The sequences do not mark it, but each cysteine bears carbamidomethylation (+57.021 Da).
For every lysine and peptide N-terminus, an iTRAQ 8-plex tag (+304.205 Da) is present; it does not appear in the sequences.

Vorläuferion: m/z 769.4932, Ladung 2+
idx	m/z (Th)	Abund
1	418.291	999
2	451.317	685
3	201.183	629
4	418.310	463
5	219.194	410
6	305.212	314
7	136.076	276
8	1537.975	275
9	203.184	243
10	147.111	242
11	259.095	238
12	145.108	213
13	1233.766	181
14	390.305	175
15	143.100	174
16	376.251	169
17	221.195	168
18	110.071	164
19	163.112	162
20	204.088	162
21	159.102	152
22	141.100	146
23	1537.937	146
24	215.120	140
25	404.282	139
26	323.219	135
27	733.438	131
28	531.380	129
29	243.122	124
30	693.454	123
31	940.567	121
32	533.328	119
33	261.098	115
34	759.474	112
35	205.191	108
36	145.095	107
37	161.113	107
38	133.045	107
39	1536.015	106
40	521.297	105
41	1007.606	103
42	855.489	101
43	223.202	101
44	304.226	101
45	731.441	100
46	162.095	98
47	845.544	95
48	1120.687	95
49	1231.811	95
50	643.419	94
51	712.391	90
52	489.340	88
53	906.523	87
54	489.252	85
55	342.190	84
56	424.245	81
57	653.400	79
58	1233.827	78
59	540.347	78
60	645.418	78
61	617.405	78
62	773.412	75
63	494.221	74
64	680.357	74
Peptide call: LINSLLEK [95%]
Formula: C56[13C]14H124N16[15N]2O19
Precursor mass error: +1.2 ppm
Intensity explained: 28%
Backbone bonds with an ion: 5 of 7
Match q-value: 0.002
Taxon: Arachis hypogaea
Precursor neutral mass: 1536.972 Da
Interpreted peaks:
m/z 305.21: cleaved tag
m/z 390.31: a1
m/z 418.29: b1
m/z 451.32: y1
m/z 531.38: b2
m/z 645.42: b3
m/z 693.45: y3
m/z 845.54: b5
m/z 1007.61: y6
m/z 1120.69: y7
m/z 1537.98: parent

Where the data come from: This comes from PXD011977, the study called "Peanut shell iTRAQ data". The sample originates from Arachis hypogaea. Conditions of this sample: run type: fraction series; material: shell; extract: high-pH reversed-phase peptide fraction; itraq channels: mixed treatment conditions. Protease for the digest: trypsin. Measured on TripleTOF 5600.